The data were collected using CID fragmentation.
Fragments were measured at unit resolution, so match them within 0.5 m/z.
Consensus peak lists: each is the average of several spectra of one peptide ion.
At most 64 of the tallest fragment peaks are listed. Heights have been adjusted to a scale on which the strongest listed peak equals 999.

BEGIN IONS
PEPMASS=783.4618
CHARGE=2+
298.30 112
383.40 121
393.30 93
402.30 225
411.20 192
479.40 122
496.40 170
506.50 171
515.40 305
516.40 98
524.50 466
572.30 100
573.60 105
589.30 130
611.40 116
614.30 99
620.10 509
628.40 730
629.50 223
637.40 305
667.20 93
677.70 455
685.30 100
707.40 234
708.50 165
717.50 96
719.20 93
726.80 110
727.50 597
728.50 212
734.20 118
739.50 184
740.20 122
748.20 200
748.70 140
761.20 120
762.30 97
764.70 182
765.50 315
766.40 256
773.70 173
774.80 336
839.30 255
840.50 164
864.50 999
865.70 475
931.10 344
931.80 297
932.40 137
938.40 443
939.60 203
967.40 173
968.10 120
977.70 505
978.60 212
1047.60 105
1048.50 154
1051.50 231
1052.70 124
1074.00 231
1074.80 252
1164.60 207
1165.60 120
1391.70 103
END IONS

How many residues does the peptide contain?
Residues: 13.

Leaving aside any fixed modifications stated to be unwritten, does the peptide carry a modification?
Modifications to report: none.

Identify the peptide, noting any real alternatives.
VLDNFLHVLINIR
Posterior probability: 0.99

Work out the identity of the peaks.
{"y3": 402.30, "y4": 515.40, "y4 isotope": 516.40, "b5-NH3": 572.30, "b5": 589.30, "y5-NH3": 611.40, "y10 2+": 620.10, "y5": 628.40, "y5 isotope": 629.50, "y11 2+": 677.70, "b6-NH3": 685.30, "y6": 727.50, "y6 isotope": 728.50, "y12 2+": 734.20, "parent-H2O 2+": 774.80, "b7": 839.30, "y7": 864.50, "b8": 938.40, "b8 isotope": 939.60, "y8": 977.70, "y8 isotope": 978.60, "b9": 1051.50, "b9 isotope": 1052.70, "b10": 1164.60, "b10 isotope": 1165.60, "b12": 1391.70}

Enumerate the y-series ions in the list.
y3, y4, y5, y6, y7, y8, y10, y11 and y12.